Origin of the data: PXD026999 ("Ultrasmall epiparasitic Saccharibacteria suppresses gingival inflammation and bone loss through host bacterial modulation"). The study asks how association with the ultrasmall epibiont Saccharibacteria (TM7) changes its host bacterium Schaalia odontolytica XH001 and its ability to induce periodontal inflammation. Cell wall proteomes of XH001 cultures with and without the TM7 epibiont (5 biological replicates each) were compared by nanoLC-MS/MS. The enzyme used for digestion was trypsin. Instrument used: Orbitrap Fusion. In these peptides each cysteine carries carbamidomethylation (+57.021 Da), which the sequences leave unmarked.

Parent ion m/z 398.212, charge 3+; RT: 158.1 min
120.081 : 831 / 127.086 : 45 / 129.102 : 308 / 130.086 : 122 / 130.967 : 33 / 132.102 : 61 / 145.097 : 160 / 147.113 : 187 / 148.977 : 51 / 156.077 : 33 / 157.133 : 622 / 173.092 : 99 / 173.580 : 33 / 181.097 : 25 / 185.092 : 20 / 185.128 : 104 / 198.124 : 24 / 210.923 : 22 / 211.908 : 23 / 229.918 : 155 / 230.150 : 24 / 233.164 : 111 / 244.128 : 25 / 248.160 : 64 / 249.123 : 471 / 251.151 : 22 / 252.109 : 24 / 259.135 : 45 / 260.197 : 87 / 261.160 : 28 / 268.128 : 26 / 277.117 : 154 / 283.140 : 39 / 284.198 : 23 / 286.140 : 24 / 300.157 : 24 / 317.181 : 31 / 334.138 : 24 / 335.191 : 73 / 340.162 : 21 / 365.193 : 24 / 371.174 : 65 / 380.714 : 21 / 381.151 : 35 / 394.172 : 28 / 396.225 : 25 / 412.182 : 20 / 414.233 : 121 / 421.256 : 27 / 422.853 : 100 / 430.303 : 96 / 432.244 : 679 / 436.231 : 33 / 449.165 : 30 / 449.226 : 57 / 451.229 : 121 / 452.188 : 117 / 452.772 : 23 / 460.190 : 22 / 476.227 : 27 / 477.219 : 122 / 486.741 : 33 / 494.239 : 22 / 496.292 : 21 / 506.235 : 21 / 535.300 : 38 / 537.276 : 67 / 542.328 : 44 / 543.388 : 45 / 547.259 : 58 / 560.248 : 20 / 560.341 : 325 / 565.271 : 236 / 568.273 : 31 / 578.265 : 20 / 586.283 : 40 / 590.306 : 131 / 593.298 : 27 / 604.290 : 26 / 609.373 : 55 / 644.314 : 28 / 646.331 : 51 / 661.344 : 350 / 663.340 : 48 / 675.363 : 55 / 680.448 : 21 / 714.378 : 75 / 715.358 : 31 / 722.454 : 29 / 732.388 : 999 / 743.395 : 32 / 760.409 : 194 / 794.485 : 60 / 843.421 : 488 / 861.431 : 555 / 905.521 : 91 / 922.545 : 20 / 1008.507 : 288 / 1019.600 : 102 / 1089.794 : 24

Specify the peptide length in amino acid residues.
Peptide length = 11 residues.

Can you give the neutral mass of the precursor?
(m/z − 1.00728) × 3 = 1191.614 Da.

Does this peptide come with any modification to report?
None to report.

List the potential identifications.
ALFEGDKPSTK (firm, 99%)

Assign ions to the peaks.
732.388: y7, 120.081: imm. F, 432.244: y4, 157.133: a2, 861.431: y8, 843.421: y8-18, 249.123: internal FE-28, 560.341: y5, 129.102: y1-18, 1008.507: y9, 147.113: y1, 277.117: internal FE, 130.086: y1-17, 414.233: y4-18, 233.164: internal LF-28, 185.128: b2, 714.378: y7-18, 335.191: y3, 248.160: y2, 675.363: y6, 542.328: y5-18, 715.358: y7-17, 317.181: y3-18, 449.165: internal FEGD, 261.160: internal LF, 268.128: internal PST-18, 244.128: internal DK, 286.140: internal PST, 334.138: internal FEG, 230.150: y2-18, 185.092: internal PS

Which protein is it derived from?
Large ribosomal subunit protein uL4 (rplD, A0A0V8RY58), residues 131 to 141.

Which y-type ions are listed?
y1, y2, y3, y4, y5, y6, y7, y8 and y9.

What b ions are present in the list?
b2.